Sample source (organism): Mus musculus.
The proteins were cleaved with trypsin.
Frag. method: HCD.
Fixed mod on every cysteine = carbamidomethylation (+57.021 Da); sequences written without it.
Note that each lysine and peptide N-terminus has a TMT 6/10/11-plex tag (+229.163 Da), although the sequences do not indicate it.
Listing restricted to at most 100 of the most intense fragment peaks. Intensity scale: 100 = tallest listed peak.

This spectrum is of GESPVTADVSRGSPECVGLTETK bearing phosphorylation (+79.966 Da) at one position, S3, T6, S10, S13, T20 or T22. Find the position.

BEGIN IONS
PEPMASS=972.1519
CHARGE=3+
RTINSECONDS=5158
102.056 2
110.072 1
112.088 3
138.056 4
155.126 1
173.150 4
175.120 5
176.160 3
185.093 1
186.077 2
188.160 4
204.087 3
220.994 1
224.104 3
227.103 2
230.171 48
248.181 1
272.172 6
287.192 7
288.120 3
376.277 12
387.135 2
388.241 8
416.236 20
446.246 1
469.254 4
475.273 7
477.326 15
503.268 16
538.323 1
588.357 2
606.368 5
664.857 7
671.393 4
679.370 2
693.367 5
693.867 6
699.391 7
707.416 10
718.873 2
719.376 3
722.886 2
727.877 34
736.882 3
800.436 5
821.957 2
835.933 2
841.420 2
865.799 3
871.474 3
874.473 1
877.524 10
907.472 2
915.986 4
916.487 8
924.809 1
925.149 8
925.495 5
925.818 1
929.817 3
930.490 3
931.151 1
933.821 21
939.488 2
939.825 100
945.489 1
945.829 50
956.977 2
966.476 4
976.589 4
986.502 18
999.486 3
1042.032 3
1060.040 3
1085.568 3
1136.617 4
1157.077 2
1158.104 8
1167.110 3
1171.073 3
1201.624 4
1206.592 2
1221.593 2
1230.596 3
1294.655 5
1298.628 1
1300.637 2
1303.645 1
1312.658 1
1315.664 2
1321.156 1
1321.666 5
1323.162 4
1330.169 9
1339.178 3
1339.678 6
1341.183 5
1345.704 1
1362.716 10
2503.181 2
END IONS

The answer is S13, corresponding to GESPVTADVSRGS(+79.97)PECVGLTETK. Fits S13, not S10: b11²⁺ at 664.857 and b12²⁺ at 693.367. The modification must be on S13, not on T6, to fit b11²⁺ at 664.857, b12²⁺ at 693.367 and b8 at 986.502. ion(s): y4 at 707.416, y6 at 877.524 and y10 at 1362.716 | fits: S13 | does not fit: T20.

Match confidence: near certain
Assigned peaks: 376.277 y1; 477.326 y2; 606.368 y3; 707.416 y4; 877.524 y6; 976.589 y7; 1136.617 y8; 1362.716 y10; 1206.592 y20²⁺; 287.192 b1; 416.236 b2; 503.268 b3; 699.391 b5; 800.436 b6; 871.474 b7; 986.502 b8; 1085.568 b9; 664.857 b11²⁺; 693.367 b12²⁺; 588.357 y3-H2O; 915.986 y15-H3PO4²⁺; 727.877 b13-H3PO4²⁺; 388.241 a2; 475.273 a3; 671.393 a5; 939.488 prec-H3PO4³⁺; 966.476 prec-NH3³⁺; 288.120 TAD internal; 387.135 PEC internal; 102.056 imm(E); 112.088 imm(R-NH3); 230.171 tag ion; 693.867 b12²⁺ isotope; 916.487 y15-H3PO4²⁺ isotope